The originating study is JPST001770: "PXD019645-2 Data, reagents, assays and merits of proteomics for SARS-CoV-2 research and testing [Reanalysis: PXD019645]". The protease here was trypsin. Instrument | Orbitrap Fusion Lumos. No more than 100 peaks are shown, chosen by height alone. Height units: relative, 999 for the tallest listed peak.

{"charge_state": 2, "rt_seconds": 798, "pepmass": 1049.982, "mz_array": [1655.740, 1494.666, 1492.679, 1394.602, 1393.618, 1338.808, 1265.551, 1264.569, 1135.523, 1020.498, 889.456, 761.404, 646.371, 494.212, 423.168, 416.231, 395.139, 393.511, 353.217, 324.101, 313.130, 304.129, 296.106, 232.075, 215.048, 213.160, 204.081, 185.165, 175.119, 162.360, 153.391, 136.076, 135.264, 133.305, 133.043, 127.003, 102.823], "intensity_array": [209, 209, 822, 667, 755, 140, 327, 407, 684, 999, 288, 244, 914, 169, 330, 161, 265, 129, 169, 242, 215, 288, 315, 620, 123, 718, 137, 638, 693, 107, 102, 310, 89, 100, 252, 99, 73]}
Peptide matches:
* LVAC[+57.0215]YVEEDMQDC[+57.0215]VLVR	0.99
Molecular formula: C88H143N23O30S3; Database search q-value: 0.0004; Precursor neutral mass: 2097.949 Da
Peak assignments:
175.119,y1
646.371,y5
761.404,y6
889.456,y7
1020.498,y8
1135.523,y9
1264.569,y10
1393.618,y11
1492.679,y12
1655.740,y13
213.160,b2
185.165,a2
204.081,AC[+57.0215]-CO internal
232.075,AC[+57.0215] internal
296.106,C[+57.0215]Y-CO internal
324.101,C[+57.0215]Y internal
395.139,AC[+57.0215]Y internal
423.168,C[+57.0215]YV internal
133.043,C(cam) immonium
136.076,Y immonium